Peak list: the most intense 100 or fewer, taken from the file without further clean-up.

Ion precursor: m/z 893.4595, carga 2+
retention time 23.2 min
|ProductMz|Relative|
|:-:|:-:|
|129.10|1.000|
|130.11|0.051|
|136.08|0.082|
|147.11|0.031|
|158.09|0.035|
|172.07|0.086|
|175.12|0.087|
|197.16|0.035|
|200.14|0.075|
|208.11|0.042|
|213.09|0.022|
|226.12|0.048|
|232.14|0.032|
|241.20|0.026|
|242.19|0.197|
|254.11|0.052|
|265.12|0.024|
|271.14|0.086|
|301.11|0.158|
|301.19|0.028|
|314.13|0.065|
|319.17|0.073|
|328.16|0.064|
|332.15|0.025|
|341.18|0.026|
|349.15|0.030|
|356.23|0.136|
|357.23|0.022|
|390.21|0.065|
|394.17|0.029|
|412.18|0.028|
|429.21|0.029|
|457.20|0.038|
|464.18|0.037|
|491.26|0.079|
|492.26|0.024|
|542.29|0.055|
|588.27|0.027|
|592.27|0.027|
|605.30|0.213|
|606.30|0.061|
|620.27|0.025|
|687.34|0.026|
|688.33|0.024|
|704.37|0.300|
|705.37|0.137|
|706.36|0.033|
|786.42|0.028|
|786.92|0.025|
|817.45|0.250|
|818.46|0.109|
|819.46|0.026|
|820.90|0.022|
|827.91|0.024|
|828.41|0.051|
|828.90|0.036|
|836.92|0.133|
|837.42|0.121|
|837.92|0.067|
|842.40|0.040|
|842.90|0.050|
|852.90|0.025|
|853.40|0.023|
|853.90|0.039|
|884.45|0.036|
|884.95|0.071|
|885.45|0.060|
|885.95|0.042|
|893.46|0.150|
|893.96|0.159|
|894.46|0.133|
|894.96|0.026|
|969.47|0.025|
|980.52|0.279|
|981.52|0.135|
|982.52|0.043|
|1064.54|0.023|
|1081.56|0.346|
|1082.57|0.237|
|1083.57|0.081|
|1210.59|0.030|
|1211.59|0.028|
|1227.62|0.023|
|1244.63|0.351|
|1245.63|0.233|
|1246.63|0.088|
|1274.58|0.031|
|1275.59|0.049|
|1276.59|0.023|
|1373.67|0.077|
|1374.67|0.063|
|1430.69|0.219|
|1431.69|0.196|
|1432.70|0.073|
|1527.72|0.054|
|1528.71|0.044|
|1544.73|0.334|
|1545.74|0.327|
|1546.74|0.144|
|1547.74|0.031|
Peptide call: IKNGEYTYIVNTASGR
Reliability: very strong, 99%
Modifications: none | Chemical formula: C78H124N22O26 | Mass error: -0.7 ppm | Cleavages seen: 15 of 15 | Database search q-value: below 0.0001 | Protein: Carbamoyl phosphate synthase large chain (carB, B6END0) | Species: Aliivibrio salmonicida | Measured neutral mass: 1784.904 Da
Fragment ions:
136.08  immonium Y
158.09  y1-NH3+
172.07  internal NG
175.12  y1+
232.14  y2+
242.19  b2+
265.12  internal YT
301.11  internal NGE
319.17  y3+
356.23  b3+
357.23  b3+ 13C
390.21  y4+
429.21  internal KNGE
464.18  internal NGEY
491.26  y5+
492.26  y5+ 13C
542.29  b5+
588.27  y6-NH3+
605.30  y6+
606.30  y6+ 13C
687.34  y12++
688.33  b6-NH3+
704.37  y7+
705.37  y7+ 13C
817.45  y8+
818.46  y8+ 13C
819.46  y8+ 13C2
827.91  y15-H2O++
828.41  y15-NH3++
828.90  y15-NH3++ 13C
836.92  y15++
837.42  y15++ 13C
837.92  y15++ 13C2
884.45  precursor-H2O++
884.95  precursor-NH3++
885.45  precursor-NH3++ 13C
885.95  precursor-NH3++ 13C2
893.46  precursor++
893.96  precursor++ 13C
894.46  precursor++ 13C2
894.96  precursor++ 13C3
969.47  b8+
980.52  y9+
981.52  y9+ 13C
982.52  y9+ 13C2
1064.54  b9-H2O+
1081.56  y10+
1082.57  y10+ 13C
1083.57  y10+ 13C2
1244.63  y11+
1245.63  y11+ 13C
1246.63  y11+ 13C2
1373.67  y12+
1374.67  y12+ 13C
1430.69  y13+
1431.69  y13+ 13C
1432.70  y13+ 13C2
1527.72  y14-NH3+
1528.71  y14-NH3+ 13C
1544.73  y14+
1545.74  y14+ 13C
1546.74  y14+ 13C2
1547.74  y14+ 13C3

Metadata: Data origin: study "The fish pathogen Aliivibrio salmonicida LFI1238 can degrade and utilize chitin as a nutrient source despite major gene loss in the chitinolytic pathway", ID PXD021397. The material is from Aliivibrio salmonicida LFI1238. Conditions of this sample: strain: LFI1238; medium: minimal medium with 1% beta-chitin as sole carbon source; time: mid-exponential phase. Protease used: trypsin. Spectra were recorded on Q Exactive using HCD fragmentation.